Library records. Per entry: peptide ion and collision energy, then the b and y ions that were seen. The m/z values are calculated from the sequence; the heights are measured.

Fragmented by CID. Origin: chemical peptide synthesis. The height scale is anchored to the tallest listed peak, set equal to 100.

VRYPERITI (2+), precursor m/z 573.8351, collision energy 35
m/z 233.150 (13.0) y2
m/z 251.671 (0.4) y4^2+
m/z 256.177 (38.2) b2
m/z 316.192 (0.9) y5^2+
m/z 323.171 (2.0) b5^2+
m/z 346.234 (0.9) y3
m/z 364.719 (4.5) y6^2+
m/z 401.222 (59.9) b6^2+
m/z 419.240 (15.8) b3
m/z 446.250 (9.0) y7^2+
m/z 457.764 (13.7) b7^2+
m/z 502.335 (48.4) y4
m/z 508.288 (50.8) b8^2+
m/z 516.293 (14.8) b4
m/z 524.301 (9.8) y8^2+
m/z 631.377 (4.1) y5
m/z 645.336 (51.8) b5
m/z 728.430 (81.5) y6
m/z 801.437 (1.6) b6
m/z 891.493 (100.0) y7
m/z 914.521 (0.2) b7
m/z 1015.568 (0.7) b8
m/z 1047.595 (0.1) y8

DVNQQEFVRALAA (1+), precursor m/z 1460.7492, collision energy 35
m/z 457.204 (0.5) b4
m/z 501.314 (0.1) y5
m/z 585.263 (0.4) b5
m/z 600.383 (1.8) y6
m/z 714.305 (1.7) b6
m/z 747.451 (9.8) y7
m/z 861.374 (1.2) b7
m/z 876.494 (2.0) y8
m/z 960.442 (2.7) b8
m/z 1004.552 (1.7) y9
m/z 1116.543 (11.3) b9
m/z 1132.611 (2.4) y10
m/z 1187.580 (2.6) b10
m/z 1246.654 (3.5) y11
m/z 1300.664 (4.7) b11
m/z 1345.722 (100.0) y12
m/z 1371.702 (10.8) b12

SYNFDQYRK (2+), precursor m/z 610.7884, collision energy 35
m/z 251.103 (14.2) b2
m/z 303.214 (8.7) y2
m/z 355.185 (2.4) y5^2+
m/z 365.146 (16.4) b3
m/z 428.719 (8.3) y6^2+
m/z 466.277 (25.6) y3
m/z 485.741 (74.9) y7^2+
m/z 512.214 (10.1) b4
m/z 537.736 (2.2) b8^2+
m/z 567.272 (18.6) y8^2+
m/z 594.336 (100.0) y4
m/z 627.241 (18.8) b5
m/z 709.363 (60.9) y5
m/z 755.299 (1.7) b6
m/z 856.431 (55.6) y6
m/z 918.363 (3.5) b7
m/z 970.474 (52.8) y7
m/z 1074.464 (13.2) b8

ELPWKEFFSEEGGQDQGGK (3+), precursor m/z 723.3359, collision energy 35
m/z 204.134 (0.2) y2
m/z 243.134 (7.0) b2
m/z 261.156 (7.6) y3
m/z 316.654 (0.5) y6^2+
m/z 327.684 (0.7) b5^2+
m/z 340.187 (1.4) b3
m/z 345.164 (1.2) y7^2+
m/z 373.675 (3.5) y8^2+
m/z 389.214 (7.0) y4
m/z 392.205 (1.3) b6^2+
m/z 438.196 (5.7) y9^2+
m/z 502.718 (3.3) y10^2+
m/z 504.241 (15.2) y5
m/z 526.266 (10.0) b4
m/z 539.274 (11.3) b8^2+
m/z 546.234 (13.4) y11^2+
m/z 582.790 (3.9) b9^2+
m/z 619.768 (19.3) y12^2+
m/z 632.300 (11.1) y6
m/z 647.311 (10.6) b10^2+
m/z 654.361 (2.5) b5
m/z 689.321 (24.4) y7
m/z 693.302 (10.6) y13^2+
m/z 711.832 (51.0) b11^2+
m/z 740.343 (7.2) b12^2+
m/z 746.343 (49.1) y8
m/z 757.823 (2.2) y14^2+
m/z 768.854 (3.8) b13^2+
m/z 783.404 (3.2) b6
m/z 821.871 (3.4) y15^2+
m/z 832.883 (12.6) b14^2+
m/z 875.385 (19.7) y9
m/z 890.397 (8.4) b15^2+
m/z 930.472 (5.4) b7
m/z 954.426 (33.6) b16^2+
m/z 963.437 (100.0) y17^2+
m/z 982.937 (4.4) b17^2+
m/z 1004.428 (3.5) y10
m/z 1011.447 (8.4) b18^2+
m/z 1019.979 (6.5) y18^2+
m/z 1077.540 (3.2) b8
m/z 1091.460 (5.0) y11
m/z 1164.572 (3.0) b9
m/z 1238.528 (0.5) y12
m/z 1293.615 (2.0) b10
m/z 1385.597 (0.4) y13
m/z 1422.658 (0.4) b11
m/z 1479.679 (0.1) b12
m/z 1514.639 (0.3) y14

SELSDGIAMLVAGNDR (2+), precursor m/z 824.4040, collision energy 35
m/z 290.146 (3.9) y2
m/z 330.166 (3.7) b3
m/z 404.189 (5.3) y3
m/z 417.198 (2.9) b4
m/z 438.224 (0.4) y8^2+
m/z 461.210 (70.7) y4
m/z 530.284 (0.1) y10^2+
m/z 532.225 (100.0) b5
m/z 532.247 (100.0) y5
m/z 589.246 (3.4) b6
m/z 616.309 (1.7) y12^2+
m/z 631.316 (60.8) y6
m/z 659.825 (4.4) y13^2+
m/z 702.330 (29.7) b7
m/z 716.367 (16.2) y14^2+
m/z 744.400 (42.8) y7
m/z 773.368 (19.0) b8
m/z 780.888 (2.4) y15^2+
m/z 875.440 (42.6) y8
m/z 904.408 (21.7) b9
m/z 946.477 (96.4) y9
m/z 1017.492 (29.8) b10
m/z 1059.562 (6.5) y10
m/z 1116.561 (64.9) b11
m/z 1116.583 (64.9) y11
m/z 1187.598 (38.3) b12
m/z 1231.610 (8.7) y12
m/z 1244.619 (7.0) b13
m/z 1318.642 (8.7) y13
m/z 1358.662 (4.4) b14
m/z 1431.726 (1.3) y14
m/z 1473.689 (1.9) b15

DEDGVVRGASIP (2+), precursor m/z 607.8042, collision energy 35
m/z 229.155 (2.1) y2
m/z 245.077 (0.9) b2
m/z 316.187 (3.2) y3
m/z 350.211 (0.1) y7^2+
m/z 360.104 (0.9) b3
m/z 386.185 (0.2) b7^2+
m/z 387.224 (0.3) y4
m/z 399.745 (0.1) y8^2+
m/z 417.125 (0.6) b4
m/z 428.256 (0.6) y9^2+
m/z 444.245 (1.2) y5
m/z 450.215 (1.2) b9^2+
m/z 485.769 (2.0) y10^2+
m/z 493.731 (3.7) b10^2+
m/z 516.194 (6.6) b5
m/z 550.273 (81.0) b11^2+
m/z 550.291 (81.0) y11^2+
m/z 600.346 (3.6) y6
m/z 615.262 (0.6) b6
m/z 699.415 (9.6) y7
m/z 771.363 (3.5) b7
m/z 798.483 (0.6) y8
m/z 828.385 (0.6) b8
m/z 855.505 (2.0) y9
m/z 899.422 (12.3) b9
m/z 970.532 (1.3) y10
m/z 986.454 (9.8) b10
m/z 1099.538 (100.0) b11
m/z 1099.574 (100.0) y11

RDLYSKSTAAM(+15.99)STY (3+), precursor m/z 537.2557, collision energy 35
m/z 182.081 (14.7) y1
m/z 193.113 (0.1) b3^2+
m/z 272.135 (0.2) b2
m/z 283.129 (3.3) y2
m/z 318.161 (0.2) b5^2+
m/z 370.161 (5.5) y3
m/z 382.208 (3.4) b6^2+
m/z 385.219 (0.7) b3
m/z 425.725 (1.2) b7^2+
m/z 476.248 (3.2) b8^2+
m/z 488.226 (0.9) y9^2+
m/z 511.767 (4.3) b9^2+
m/z 517.196 (4.0) y4
m/z 547.285 (12.4) b10^2+
m/z 548.283 (3.3) b4
m/z 588.233 (3.2) y5
m/z 613.274 (0.4) y11^2+
m/z 620.803 (21.9) b11^2+
m/z 635.315 (2.2) b5
m/z 659.271 (2.4) y6
m/z 664.319 (9.4) b12^2+
m/z 669.816 (0.3) y12^2+
m/z 714.843 (100.0) b13^2+
m/z 727.329 (0.1) y13^2+
m/z 760.318 (0.4) y7
m/z 763.410 (2.1) b6
m/z 847.350 (1.4) y8
m/z 850.442 (0.1) b7
m/z 951.489 (0.1) b8
m/z 975.445 (0.2) y9
m/z 1062.477 (0.1) y10